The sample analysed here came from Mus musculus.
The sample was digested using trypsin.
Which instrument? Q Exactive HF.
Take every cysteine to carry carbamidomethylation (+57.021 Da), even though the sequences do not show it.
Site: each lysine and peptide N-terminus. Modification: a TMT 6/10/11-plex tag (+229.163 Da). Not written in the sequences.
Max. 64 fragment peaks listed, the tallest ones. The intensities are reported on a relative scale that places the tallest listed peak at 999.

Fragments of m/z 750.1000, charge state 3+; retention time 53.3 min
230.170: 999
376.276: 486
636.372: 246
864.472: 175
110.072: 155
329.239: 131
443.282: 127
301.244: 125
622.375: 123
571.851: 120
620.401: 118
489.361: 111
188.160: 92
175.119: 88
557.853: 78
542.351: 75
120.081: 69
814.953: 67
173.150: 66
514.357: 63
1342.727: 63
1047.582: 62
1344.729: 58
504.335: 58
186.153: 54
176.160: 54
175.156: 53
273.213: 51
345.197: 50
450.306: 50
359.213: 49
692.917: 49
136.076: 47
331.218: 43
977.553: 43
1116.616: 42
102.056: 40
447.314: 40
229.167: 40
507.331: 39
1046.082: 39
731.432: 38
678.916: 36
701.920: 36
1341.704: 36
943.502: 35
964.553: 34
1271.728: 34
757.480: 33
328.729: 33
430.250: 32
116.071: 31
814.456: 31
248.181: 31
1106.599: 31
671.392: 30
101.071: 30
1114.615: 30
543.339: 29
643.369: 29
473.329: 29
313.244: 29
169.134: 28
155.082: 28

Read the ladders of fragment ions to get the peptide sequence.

Precursor m/z 750.1000, charge 3+, neutral mass 2247.278 Da.

From a start of water plus a proton (19.018), the y ions read from the C-terminal end:
y1 376.276: +357.258 = K(+229.16)
y2 489.361: +113.085 = L/I
y3 620.401: +131.040 = M
y5 864.472: +244.071 = a gap that may be D + E, or M(+15.99) + P (this step gives no order)
y6 977.553: +113.081 = L/I
y7 1106.599: +129.046 = E
MH+ minus the last y ion: 1141.69 = a gap, left open

b series (read from the N-terminus; start 1.007, a proton):
b1 329.239: +328.232 = V with the terminal +229.16
b2 443.282: +114.043 = N
b3 542.351: +99.069 = V
b? 1271.728: +729.377 = a gap, left open

Between the cleavages of b 542.351 and y 1106.599, by the precursor mass: 600.34 = a gap, left open

These singly charged ions give only part of the sequence: VNV<600.34>EL<244.071>MLK. L is written for L/I.

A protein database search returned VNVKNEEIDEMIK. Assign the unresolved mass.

600.34 = K[TMT6plex]NE (calculated 600.343)
244.071 = DE (calculated 244.070)
Peptide mass: 2247.275 Da (calculated).

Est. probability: 99%
Peak identities: y1+ 376.28; y2+ 489.36; y3+ 620.40; y5+ 864.47; y6+ 977.55; y7+ 1106.60; b1+ 329.24; b2+ 443.28; b3+ 542.35; b4++ 450.31; b5++ 507.33; b6++ 571.85; b7+ 1271.73; b7++ 636.37; b8++ 692.92; b10++ 814.95; y4-H2O+ 731.43; a1+ 301.24; a3+ 514.36; immonium E 102.06; tag ion 230.17